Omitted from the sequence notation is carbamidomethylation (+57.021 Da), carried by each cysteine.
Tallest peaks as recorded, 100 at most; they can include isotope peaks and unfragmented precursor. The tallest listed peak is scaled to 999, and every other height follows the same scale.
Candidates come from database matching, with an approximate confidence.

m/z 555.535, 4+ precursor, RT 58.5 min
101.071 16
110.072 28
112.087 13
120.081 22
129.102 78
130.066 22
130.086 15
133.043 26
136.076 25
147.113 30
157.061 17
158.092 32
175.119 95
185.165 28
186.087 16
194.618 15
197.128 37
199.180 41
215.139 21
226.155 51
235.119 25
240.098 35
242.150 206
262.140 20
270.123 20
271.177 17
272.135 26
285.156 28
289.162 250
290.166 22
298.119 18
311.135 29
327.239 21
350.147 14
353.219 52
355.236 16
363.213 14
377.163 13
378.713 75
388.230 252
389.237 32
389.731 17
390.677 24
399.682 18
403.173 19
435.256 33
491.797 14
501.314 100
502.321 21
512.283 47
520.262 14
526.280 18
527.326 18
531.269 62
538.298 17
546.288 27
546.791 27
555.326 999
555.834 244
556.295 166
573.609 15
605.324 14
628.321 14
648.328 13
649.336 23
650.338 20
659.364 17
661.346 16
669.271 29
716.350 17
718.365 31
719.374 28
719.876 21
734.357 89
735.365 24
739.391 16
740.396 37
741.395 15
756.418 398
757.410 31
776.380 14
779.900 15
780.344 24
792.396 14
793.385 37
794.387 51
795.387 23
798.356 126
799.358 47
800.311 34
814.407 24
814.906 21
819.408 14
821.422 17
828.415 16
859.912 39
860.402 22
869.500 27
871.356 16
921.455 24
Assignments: y1 at 175.119 | y3 at 289.162 | y4 at 388.230 | y4 2+ at 194.618 | y5 at 501.314 | y6 at 661.346 | y7 at 718.365 | b6 at 798.356 | b6 2+ at 399.682 | b13 2+ at 779.900 | b13 3+ at 520.262 | b14 2+ at 859.912 | b14 3+ at 573.609 | y1-NH3 at 158.092 | y3-NH3 at 272.135 | y15-H2O 2+ at 828.415 | b6-CH4SO at 734.357 | b6-H2O at 780.344 | b6-H2O 2+ at 390.677 | b10-H2O 2+ at 628.321 | a2 at 215.139 | internal HDP at 350.147 | internal PHK at 363.213 | H immonium at 110.072 | R-NH3 immonium at 112.087 | C(cam) immonium at 133.043 | y3 13C at 290.166 | y4 13C at 389.237 | y5 13C at 502.321 | y7 13C at 719.374 | b6-CH4SO 13C at 735.365 | b6 13C at 799.358
Sequences that fit:
  EIM[+15.9949]RHDPHKLVEGCLVGGR 0.99
Mods: oxidation on M3
Chemical formula: C93H155N31O28S2
Theoretical neutral mass: 2218.1099 Da
Intensity explained: 29%
Backbone bonds with an ion: 7 of 18
Protein match: NADH dehydrogenase [ubiquinone] flavoprotein 1, mitochondrial (Ndufv1, Q91YT0)
Residues: 129-147
Measured neutral mass: 2218.111 Da
Order not shown by the fragments: E1-D6, P7-E12

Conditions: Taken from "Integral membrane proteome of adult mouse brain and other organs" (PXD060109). Sampled organism(s): Mus musculus. Experimental condition: genotype: wild type; material: heart; extract: integral membrane fraction (carbonate-extracted); time: adult. The digestion used trypsin.